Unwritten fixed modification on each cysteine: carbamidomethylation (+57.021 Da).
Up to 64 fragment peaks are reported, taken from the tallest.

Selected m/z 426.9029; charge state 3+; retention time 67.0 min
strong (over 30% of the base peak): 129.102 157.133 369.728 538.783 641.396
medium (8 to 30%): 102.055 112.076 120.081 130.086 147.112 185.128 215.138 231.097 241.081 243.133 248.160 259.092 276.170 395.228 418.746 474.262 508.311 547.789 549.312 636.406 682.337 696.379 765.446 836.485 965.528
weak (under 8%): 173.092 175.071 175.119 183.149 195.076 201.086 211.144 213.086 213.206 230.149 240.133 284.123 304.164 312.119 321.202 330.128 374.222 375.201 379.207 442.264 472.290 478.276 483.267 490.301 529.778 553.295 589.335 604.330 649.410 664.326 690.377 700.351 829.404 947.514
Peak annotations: {"a2": 157.133, "y9-18^2+": 538.783, "y1-18": 129.102, "y7": 836.485, "y1": 147.112, "b2": 185.128, "y2": 248.160, "y9^2+": 547.789, "y3": 395.228, "internal-LE-28": 215.138, "y4": 508.311, "y5": 636.406, "y8-18^2+": 474.262, "y1-17": 130.086, "internal-EE-28": 231.097, "internal-LE": 243.133, "y7^2+": 418.746, "y6": 765.446, "y8": 965.528, "internal-EE-18": 241.081, "F immonium": 120.081, "E immonium": 102.055, "internal-EE": 259.092, "internal-EEA-18": 312.119, "y2-18": 230.149, "y8^2+": 483.267, "internal-EA": 201.086, "y10^2+": 604.330, "internal-EA-28": 173.092, "internal-AEKL": 442.264, "y6-18^2+": 374.222, "y8-18": 947.514, "internal-EEA": 330.128, "y4-18": 490.301}
Best match: ALEEAEKLFTK
Conf.: 99%
Matched intensity: 69% | Neutral mass: 1277.687 Da | Order not fixed by the main ion series: none

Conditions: The sample originates from Stylophora pistillata. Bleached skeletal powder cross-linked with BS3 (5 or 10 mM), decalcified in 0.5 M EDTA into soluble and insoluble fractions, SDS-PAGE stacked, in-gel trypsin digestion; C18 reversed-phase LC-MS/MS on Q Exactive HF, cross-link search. Conditions of this sample: material: skeleton (cleaned skeletal powder); treatment: BS3 cross-linking; extract: EDTA-insoluble skeletal organic matrix. Digestion enzyme: trypsin. Instrument | Q Exactive HF.